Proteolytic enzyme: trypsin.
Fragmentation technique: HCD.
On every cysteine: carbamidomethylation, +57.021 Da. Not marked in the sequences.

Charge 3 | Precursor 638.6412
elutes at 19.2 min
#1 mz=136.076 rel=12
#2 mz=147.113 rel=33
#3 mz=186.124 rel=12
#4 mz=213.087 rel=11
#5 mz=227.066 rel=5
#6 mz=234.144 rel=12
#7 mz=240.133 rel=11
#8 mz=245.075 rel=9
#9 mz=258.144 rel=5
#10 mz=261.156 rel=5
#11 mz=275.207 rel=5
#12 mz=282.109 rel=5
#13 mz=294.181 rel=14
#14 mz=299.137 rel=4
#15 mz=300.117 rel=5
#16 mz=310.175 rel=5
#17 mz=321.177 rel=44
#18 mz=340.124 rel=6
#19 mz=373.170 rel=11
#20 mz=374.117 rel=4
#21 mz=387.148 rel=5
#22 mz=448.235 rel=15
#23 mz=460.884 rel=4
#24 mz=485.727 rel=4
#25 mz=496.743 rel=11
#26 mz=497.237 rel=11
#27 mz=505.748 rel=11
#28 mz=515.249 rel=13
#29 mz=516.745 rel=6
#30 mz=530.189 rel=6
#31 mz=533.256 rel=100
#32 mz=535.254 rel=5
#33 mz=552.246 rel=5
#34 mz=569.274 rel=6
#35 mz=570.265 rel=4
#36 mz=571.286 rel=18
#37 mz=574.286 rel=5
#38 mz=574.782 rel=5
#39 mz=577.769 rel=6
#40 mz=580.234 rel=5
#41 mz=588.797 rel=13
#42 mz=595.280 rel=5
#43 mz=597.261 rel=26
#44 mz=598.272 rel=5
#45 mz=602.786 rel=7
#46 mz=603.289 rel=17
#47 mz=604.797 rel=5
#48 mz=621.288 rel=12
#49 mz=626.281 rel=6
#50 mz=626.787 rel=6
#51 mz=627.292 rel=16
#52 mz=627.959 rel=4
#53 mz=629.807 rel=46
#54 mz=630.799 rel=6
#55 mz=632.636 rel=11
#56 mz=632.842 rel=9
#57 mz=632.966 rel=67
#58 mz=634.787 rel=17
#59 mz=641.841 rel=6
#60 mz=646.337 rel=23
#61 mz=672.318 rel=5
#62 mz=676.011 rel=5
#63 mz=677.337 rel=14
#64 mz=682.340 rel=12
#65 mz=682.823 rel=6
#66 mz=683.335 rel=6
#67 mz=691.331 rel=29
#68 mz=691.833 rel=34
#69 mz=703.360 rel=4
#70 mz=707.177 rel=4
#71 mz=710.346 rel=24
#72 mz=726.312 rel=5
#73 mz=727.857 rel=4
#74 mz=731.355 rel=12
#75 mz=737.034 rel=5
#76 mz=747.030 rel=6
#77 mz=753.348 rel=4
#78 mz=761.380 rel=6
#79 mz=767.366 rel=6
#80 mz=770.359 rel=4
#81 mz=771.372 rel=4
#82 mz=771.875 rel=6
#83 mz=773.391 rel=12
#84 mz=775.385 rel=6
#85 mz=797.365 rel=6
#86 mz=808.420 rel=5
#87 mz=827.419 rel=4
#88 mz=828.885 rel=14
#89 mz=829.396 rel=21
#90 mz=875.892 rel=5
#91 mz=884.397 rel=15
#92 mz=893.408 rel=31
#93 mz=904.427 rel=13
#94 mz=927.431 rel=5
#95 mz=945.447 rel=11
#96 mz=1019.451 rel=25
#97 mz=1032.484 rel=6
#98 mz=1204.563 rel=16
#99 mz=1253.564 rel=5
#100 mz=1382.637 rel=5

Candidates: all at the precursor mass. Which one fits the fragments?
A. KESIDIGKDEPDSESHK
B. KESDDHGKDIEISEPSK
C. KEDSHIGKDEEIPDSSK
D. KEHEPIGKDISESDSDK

The peptide is KEDSHIGKDEEIPDSSK (C).

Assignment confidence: 99%
Assigned peaks:
y_1: 147.113
y_2: 234.144
y_3: 321.177
y_5: 533.256
y_6: 646.337
y_7: 775.385
y_8: 904.427
y_9: 1019.451
y_11: 1204.563
y_11++: 602.786
y_13++: 727.857
y_14++: 771.372
y_15++: 828.885
y_16++: 893.408
b_2: 258.144
b_3: 373.170
b_5: 597.261
b_5++: 299.137
b_6: 710.346
b_7: 767.366
b_8++: 448.235
b_9++: 505.748
b_10++: 570.265
b_11++: 634.787
b_12++: 691.331
b_14++: 797.365
b_16++: 884.397
y_5-H2O: 515.249
b_2-H2O: 240.133
b_5-NH3: 580.234
b_9-H2O++: 496.743
b_9-NH3++: 497.237
b_11-NH3++: 626.281
b_12-NH3++: 682.823
b_16-NH3++: 875.892
precursor-H2O+++: 632.636
precursor-NH3+++: 632.966
int(GK): 186.124
int(PD): 213.087
int(ED-H2O): 227.066
int(ED): 245.075
int(PDS-H2O): 282.109
int(PDS): 300.117
int(DSH): 340.124
int(DEE): 374.117
int(PDSS): 387.148
b_11-NH3++ isotope: 626.787
b_12++ isotope: 691.833
y_14++ isotope: 771.875